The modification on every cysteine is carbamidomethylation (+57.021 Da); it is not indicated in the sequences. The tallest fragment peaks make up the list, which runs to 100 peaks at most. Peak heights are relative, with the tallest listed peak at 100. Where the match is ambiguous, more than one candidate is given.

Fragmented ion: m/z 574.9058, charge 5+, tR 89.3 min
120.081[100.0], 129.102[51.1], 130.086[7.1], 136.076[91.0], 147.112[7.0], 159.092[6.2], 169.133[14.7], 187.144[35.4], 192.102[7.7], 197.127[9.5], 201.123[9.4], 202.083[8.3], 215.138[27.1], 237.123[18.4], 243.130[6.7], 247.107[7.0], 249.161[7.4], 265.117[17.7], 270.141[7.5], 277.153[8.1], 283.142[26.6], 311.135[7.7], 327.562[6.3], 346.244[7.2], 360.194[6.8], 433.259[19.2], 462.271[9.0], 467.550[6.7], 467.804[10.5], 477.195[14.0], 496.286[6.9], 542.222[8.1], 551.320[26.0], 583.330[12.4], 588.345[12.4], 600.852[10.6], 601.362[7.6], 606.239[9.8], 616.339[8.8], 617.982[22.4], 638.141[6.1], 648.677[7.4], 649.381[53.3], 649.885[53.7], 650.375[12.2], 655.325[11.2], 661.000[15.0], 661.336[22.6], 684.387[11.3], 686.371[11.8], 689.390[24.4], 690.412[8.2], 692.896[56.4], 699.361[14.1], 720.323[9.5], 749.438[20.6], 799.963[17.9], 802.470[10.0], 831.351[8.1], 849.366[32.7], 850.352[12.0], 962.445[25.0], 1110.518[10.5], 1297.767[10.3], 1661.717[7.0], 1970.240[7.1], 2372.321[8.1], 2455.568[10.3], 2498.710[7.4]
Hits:
  DKPTYDEIFYTLSPVNGKITGANAKK: 0.99
Modifications: none
Formula: C130H204N32O41
Calculated mass: 2869.4862 Da
Precursor mass error: +2.2 ppm
Protein: EH domain-containing protein 1 (EHD1, Q9H4M9)
Position in protein: 444-469
Protein's organism: Homo sapiens
Measured neutral mass: 2869.493 Da
Peak annotations:
* 120.081 = imm(F)
* 136.076 = imm(Y)
* 692.896 = y(14)^2
* 649.885 = y(13)^2 isotope
* 649.381 = y(13)^2
* 129.102 = y(1)-H2O
* 187.144 = TL-CO internal
* 849.366 = b(7)
* 215.138 = TL internal
* 551.320 = y(11)^2
* 962.445 = b(8)
* 689.390 = y(7)
* 749.438 = y(15)^2
* 433.259 = y(13)^3
* 237.123 = TY-CO internal
* 799.963 = y(16)^2
* 265.117 = TY internal
* 169.133 = PV-CO internal
* 477.195 = PTYD internal
* 588.345 = y(6)
* 684.387 = y(14)-NH3^2
* 600.852 = y(12)^2
* 1297.767 = y(13)
* 802.470 = y(8)
* 606.239 = PTYDE internal
* 197.127 = PV internal
* 720.323 = b(6)
* 201.123 = LS internal
* 462.271 = y(14)^3
* 831.351 = b(7)-H2O
* 346.244 = y(3)
* 130.086 = y(1)-NH3
* 247.107 = TY-H2O internal
* 147.112 = y(1)
* 496.286 = PVNGK internal

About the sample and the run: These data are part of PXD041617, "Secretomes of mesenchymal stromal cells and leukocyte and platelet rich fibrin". The sample analysed here came from Homo sapiens. Conditions of this sample: material: L-PRF conditioned medium; extract: conditioned medium, 3 kDa ultrafiltration. Proteolytic enzyme: trypsin. The instrument was LTQ Orbitrap Elite, and the fragmentation method was HCD.